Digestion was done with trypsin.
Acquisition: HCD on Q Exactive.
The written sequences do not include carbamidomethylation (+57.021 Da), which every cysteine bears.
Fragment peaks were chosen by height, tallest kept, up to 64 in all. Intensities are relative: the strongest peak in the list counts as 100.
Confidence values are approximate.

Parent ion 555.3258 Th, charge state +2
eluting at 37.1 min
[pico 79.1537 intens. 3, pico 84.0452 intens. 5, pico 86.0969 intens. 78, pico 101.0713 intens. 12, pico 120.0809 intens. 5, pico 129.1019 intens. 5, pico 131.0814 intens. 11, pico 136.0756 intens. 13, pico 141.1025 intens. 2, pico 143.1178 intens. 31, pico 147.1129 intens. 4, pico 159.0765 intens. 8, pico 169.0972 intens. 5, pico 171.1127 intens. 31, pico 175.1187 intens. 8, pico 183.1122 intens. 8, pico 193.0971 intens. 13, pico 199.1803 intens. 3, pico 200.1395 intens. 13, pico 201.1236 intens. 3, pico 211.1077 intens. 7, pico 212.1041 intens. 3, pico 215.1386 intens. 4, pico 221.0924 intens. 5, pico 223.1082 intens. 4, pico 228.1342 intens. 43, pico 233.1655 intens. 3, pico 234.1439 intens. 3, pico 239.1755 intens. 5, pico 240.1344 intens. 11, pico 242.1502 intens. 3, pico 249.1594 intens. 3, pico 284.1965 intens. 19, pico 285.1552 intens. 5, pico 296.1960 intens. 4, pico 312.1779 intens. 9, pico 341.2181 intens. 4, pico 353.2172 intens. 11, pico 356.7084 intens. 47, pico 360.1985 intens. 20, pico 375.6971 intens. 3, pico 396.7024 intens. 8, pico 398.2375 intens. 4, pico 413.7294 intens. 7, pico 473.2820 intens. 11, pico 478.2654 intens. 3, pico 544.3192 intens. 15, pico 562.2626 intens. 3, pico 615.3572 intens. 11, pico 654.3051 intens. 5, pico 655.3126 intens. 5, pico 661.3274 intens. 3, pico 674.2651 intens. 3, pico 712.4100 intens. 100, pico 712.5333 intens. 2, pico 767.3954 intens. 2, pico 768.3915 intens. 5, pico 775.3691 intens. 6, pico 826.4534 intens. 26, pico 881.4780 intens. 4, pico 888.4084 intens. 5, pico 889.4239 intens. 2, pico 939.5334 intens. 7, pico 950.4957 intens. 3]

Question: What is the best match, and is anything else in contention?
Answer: GILNPAAIGGAR
Conf.: 99%
Competing matches: n/a

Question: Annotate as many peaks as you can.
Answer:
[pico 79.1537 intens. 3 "unknown", pico 84.0452 intens. 5 "unknown", pico 86.0969 intens. 78 "imm(L/I)", pico 101.0713 intens. 12 "unknown", pico 120.0809 intens. 5 "unknown", pico 129.1019 intens. 5 "unknown", pico 131.0814 intens. 11 "unknown", pico 136.0756 intens. 13 "unknown", pico 141.1025 intens. 2 "internal PA-CO", pico 143.1178 intens. 31 "a2", pico 147.1129 intens. 4 "unknown", pico 159.0765 intens. 8 "unknown", pico 169.0972 intens. 5 "internal PA", pico 171.1127 intens. 31 "b2", pico 175.1187 intens. 8 "y1", pico 183.1122 intens. 8 "unknown", pico 193.0971 intens. 13 "unknown", pico 199.1803 intens. 3 "unknown", pico 200.1395 intens. 13 "internal LN-CO", pico 201.1236 intens. 3 "unknown", pico 211.1077 intens. 7 "unknown", pico 212.1041 intens. 3 "internal NP", pico 215.1386 intens. 4 "unknown", pico 221.0924 intens. 5 "unknown", pico 223.1082 intens. 4 "unknown", pico 228.1342 intens. 43 "internal LN", pico 233.1655 intens. 3 "unknown", pico 234.1439 intens. 3 "unknown", pico 239.1755 intens. 5 "unknown", pico 240.1344 intens. 11 "internal PAA", pico 242.1502 intens. 3 "internal AIG", pico 249.1594 intens. 3 "unknown", pico 284.1965 intens. 19 "b3", pico 285.1552 intens. 5 "unknown", pico 296.1960 intens. 4 "unknown", pico 312.1779 intens. 9 "unknown", pico 341.2181 intens. 4 "internal ILN", pico 353.2172 intens. 11 "internal PAAI", pico 356.7084 intens. 47 "y8(2+)", pico 360.1985 intens. 20 "y4", pico 375.6971 intens. 3 "unknown", pico 396.7024 intens. 8 "unknown", pico 398.2375 intens. 4 "b4", pico 413.7294 intens. 7 "y9(2+)", pico 473.2820 intens. 11 "y5", pico 478.2654 intens. 3 "b5-NH3", pico 544.3192 intens. 15 "y6", pico 562.2626 intens. 3 "unknown", pico 615.3572 intens. 11 "y7", pico 654.3051 intens. 5 "unknown", pico 655.3126 intens. 5 "unknown", pico 661.3274 intens. 3 "unknown", pico 674.2651 intens. 3 "unknown", pico 712.4100 intens. 100 "y8", pico 712.5333 intens. 2 "unknown", pico 767.3954 intens. 2 "unknown", pico 768.3915 intens. 5 "unknown", pico 775.3691 intens. 6 "unknown", pico 826.4534 intens. 26 "y9", pico 881.4780 intens. 4 "unknown", pico 888.4084 intens. 5 "unknown", pico 889.4239 intens. 2 "unknown", pico 939.5334 intens. 7 "y10", pico 950.4957 intens. 3 "unknown"]

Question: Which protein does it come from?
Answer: PDZ and LIM domain protein Zasp (PSYICH_LOCUS8488, A0A9P0CZ39), residues 1356 to 1367.

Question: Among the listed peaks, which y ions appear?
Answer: y1, y4, y5, y6, y7, y8, y9 and y10.

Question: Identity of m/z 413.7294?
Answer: m/z 413.7294, ion y9(2+), the last 9 residues (NPAAIGGAR), charge 2+.